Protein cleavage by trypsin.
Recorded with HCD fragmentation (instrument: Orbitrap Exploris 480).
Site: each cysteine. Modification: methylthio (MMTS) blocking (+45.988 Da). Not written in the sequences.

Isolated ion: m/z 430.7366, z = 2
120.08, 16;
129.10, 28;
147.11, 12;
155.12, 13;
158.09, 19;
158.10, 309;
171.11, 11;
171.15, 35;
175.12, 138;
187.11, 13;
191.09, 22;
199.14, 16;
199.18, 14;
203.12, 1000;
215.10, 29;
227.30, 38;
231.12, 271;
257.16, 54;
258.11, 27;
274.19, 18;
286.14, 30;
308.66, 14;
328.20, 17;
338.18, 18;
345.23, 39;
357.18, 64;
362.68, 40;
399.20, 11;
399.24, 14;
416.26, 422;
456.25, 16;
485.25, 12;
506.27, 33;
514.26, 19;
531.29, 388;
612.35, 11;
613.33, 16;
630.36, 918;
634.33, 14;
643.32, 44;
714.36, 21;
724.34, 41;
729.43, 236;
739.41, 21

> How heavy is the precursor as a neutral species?
Computed: 859.459 Da. Method: (m/z − 1.00728) × 2.

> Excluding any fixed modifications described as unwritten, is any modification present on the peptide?
No reportable modification.

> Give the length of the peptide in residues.
The peptide has 8 residues.

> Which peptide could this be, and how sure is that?
MVVDAAVR (0.99)

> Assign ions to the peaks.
[(203.12, "a2"), (630.36, "y6"), (416.26, "y4"), (531.29, "y5"), (231.12, "b2"), (729.43, "y7"), (175.12, "y1"), (357.18, "internal-VDAA"), (257.16, "y2-NH3"), (345.23, "y3"), (171.15, "internal-VV-CO"), (286.14, "internal-VDA"), (215.10, "internal-VD"), (258.11, "internal-DAA"), (158.09, "y1-NH3"), (514.26, "y5-NH3"), (274.19, "y2"), (328.20, "y3-NH3"), (613.33, "y6-NH3"), (199.14, "internal-VV"), (399.24, "y4-NH3"), (187.11, "internal-VD-CO"), (171.11, "internal-AV"), (612.35, "y6-H2O")]

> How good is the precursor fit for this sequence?
Error in ppm: +0.1 (calculated m/z 430.7366).

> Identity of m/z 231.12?
The m/z 231.12 peak is b2, meaning the first 2 residues (MV), charge 1+.

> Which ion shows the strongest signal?
m/z 203.12 is labelled a2, which refers to the first 2 residues (MV), charge 1+, minus CO.